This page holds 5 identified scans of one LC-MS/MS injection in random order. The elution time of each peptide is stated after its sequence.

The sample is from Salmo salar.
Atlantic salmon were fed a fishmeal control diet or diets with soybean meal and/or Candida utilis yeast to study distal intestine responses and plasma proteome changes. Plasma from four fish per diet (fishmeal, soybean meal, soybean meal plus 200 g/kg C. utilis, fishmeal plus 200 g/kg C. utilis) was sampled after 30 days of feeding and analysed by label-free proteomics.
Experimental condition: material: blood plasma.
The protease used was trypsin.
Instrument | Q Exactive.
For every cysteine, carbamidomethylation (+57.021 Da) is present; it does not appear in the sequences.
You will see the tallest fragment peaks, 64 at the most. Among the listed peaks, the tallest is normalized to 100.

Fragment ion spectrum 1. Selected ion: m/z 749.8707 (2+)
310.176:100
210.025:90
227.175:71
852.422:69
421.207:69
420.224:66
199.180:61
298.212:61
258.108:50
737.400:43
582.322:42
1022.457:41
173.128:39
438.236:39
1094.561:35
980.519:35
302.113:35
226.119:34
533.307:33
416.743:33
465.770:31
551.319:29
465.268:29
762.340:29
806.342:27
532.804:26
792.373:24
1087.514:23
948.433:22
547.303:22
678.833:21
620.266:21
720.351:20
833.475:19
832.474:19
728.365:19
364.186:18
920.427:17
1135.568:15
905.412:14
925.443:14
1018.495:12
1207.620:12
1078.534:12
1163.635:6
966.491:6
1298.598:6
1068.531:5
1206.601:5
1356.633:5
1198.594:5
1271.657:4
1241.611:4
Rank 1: [Carbamyl]-VDFNKDWIQYK (90%)
Matched peaks: 258.108 [b2]; 310.176 [y2]; 420.224 [y3-H2O]; 421.207 [y3-NH3]; 438.236 [y3]; 533.307 [y4-H2O]; 551.319 [y4]; 678.833 [y10^2]; 737.400 [y5]; 762.340 [b6]; 852.422 [y6]; 980.519 [y7]; 1094.561 [y8]
Eluted at 94.3 min

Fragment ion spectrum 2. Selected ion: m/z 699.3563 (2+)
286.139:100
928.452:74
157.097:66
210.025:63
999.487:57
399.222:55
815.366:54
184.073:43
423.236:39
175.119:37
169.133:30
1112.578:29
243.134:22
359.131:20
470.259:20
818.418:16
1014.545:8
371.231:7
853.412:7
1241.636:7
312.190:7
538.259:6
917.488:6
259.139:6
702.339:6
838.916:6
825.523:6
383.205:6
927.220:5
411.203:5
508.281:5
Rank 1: [Carbamyl]-LELAINYDFTR (90%)
Matched peaks: 157.097 [b1]; 175.119 [y1]; 243.134 [int. EL]; 259.139 [y2-NH3]; 286.139 [b2]; 371.231 [a3]; 399.222 [b3]; 423.236 [y3]; 470.259 [b4]; 538.259 [y4]; 815.366 [y6]; 928.452 [y7]; 999.487 [y8]; 1112.578 [y9]
Eluted at 132.4 min

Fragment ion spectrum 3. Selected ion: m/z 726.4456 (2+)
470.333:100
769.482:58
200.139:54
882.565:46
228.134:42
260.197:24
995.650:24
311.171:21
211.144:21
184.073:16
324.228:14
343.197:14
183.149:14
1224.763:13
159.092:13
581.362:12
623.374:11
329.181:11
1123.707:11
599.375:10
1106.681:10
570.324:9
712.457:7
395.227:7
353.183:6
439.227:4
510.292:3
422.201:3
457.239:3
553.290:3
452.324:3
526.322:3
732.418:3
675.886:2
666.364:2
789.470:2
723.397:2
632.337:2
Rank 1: NLTQLLGLEPLLK (99%)
Matched peaks: 183.149 [int. PL-CO]; 200.139 [a2]; 211.144 [int. PL]; 228.134 [b2]; 260.197 [y2]; 311.171 [b3-H2O]; 324.228 [int. PLL]; 329.181 [b3]; 343.197 [int. LTQ]; 439.227 [b4-H2O]; 452.324 [y4-H2O]; 457.239 [b4]; 470.333 [y4]; 570.324 [b5]; 581.362 [y5-H2O]; 599.375 [y5]; 712.457 [y6]; 723.397 [b7-NH3]; 769.482 [y7]; 882.565 [y8]; 995.650 [y9]; 1106.681 [y10-NH3]; 1123.707 [y10]; 1224.763 [y11]
Eluted at 125.5 min

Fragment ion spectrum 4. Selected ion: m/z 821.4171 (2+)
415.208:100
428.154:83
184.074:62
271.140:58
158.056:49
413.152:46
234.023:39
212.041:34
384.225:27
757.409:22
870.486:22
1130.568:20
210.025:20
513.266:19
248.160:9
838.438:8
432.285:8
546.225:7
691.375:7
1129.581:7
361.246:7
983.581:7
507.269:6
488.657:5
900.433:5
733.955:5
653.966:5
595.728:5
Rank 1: [Carbamyl]-NLLEYQFMQALTK (90%)
Matched peaks: 158.056 [b1]; 248.160 [y2]; 271.140 [b2]; 361.246 [y3]; 384.225 [b3]; 432.285 [y4]; 513.266 [b4]; 691.375 [y6]; 838.438 [y7]; 1129.581 [y9]
Eluted at 152.1 min

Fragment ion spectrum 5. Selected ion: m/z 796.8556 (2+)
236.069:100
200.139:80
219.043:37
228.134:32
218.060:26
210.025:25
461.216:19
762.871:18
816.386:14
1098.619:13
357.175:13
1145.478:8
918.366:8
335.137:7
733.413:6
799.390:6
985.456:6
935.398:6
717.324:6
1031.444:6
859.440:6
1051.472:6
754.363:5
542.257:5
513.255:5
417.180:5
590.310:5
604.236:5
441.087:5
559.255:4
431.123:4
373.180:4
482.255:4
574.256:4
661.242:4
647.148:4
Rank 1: NIEGQKEN[Deamidated]ACLVCG (95%)
Matched peaks: 200.139 [a2]; 218.060 [y2-H2O]; 228.134 [b2]; 236.069 [y2]; 335.137 [y3]; 357.175 [b3]; 542.257 [b5]; 799.390 [b7]; 985.456 [b9]; 1145.478 [b10]
Eluted at 47.6 min